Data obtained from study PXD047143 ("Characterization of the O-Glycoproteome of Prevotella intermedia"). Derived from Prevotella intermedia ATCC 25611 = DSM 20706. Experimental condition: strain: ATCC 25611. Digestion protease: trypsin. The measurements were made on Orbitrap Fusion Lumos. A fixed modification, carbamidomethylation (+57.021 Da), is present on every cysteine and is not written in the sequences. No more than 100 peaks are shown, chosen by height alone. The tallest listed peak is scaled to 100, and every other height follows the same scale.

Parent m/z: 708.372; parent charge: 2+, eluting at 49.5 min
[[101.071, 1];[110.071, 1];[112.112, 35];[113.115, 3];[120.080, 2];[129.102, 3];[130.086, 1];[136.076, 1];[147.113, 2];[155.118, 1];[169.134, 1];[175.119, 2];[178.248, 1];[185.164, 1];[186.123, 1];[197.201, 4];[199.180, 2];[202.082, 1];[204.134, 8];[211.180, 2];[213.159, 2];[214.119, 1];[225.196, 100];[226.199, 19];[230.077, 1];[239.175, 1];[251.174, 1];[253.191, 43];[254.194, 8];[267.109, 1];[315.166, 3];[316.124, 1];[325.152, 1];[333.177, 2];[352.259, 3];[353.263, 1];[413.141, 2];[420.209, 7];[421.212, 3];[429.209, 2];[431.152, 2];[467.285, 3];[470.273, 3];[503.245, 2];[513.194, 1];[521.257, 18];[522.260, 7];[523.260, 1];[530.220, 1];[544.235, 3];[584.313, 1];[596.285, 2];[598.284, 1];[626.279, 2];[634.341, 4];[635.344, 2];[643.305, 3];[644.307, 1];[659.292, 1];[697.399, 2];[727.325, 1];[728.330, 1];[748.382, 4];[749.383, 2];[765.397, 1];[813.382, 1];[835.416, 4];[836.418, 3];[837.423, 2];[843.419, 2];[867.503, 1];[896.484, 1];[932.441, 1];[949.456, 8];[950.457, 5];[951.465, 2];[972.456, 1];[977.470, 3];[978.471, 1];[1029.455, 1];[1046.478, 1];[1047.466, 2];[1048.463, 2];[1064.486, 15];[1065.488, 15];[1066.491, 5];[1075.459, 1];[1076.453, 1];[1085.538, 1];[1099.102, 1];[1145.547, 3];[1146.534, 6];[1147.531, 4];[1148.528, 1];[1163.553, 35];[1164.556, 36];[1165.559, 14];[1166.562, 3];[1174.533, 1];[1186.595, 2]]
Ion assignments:
a1 112.112
a1 isotope 113.115
y1-H2O 129.102
y1-NH3 130.086
y1 147.113
internal IV-CO 185.164
y2-H2O 186.123
internal NS 202.082
y2 204.134
internal IV 213.159
a2 225.196
a2 isotope 226.199
internal DN 230.077
b2 253.191
b2 isotope 254.194
y3-H2O 315.166
internal NSN 316.124
y3 333.177
b3 352.259
b3 isotope 353.263
y4 420.209
y4 isotope 421.212
internal NSNI 429.209
internal DNSN 431.152
b4 467.285
y5-H2O 503.245
y5 521.257
y5 isotope 522.260
y5 2nd isotope 523.260
y6 634.341
y6 isotope 635.344
y7 748.382
y7 isotope 749.383
y8 835.416
y8 isotope 836.418
y8 2nd isotope 837.423
y9 949.456
y9 isotope 950.457
y9 2nd isotope 951.465
y10-H2O 1046.478
y10-NH3 1047.466
y10-NH3 isotope 1048.463
y10 1064.486
y10 isotope 1065.488
y10 2nd isotope 1066.491
y11-H2O 1145.547
y11-NH3 1146.534
y11-NH3 isotope 1147.531
y11-NH3 2nd isotope 1148.528
y11 1163.553
y11 isotope 1164.556
y11 2nd isotope 1165.559
y11 3rd isotope 1166.562
ID: [+26.0157]-LIVDNSNITSEGK
Probability correct: 80%
Measured neutral mass: 1414.729 Da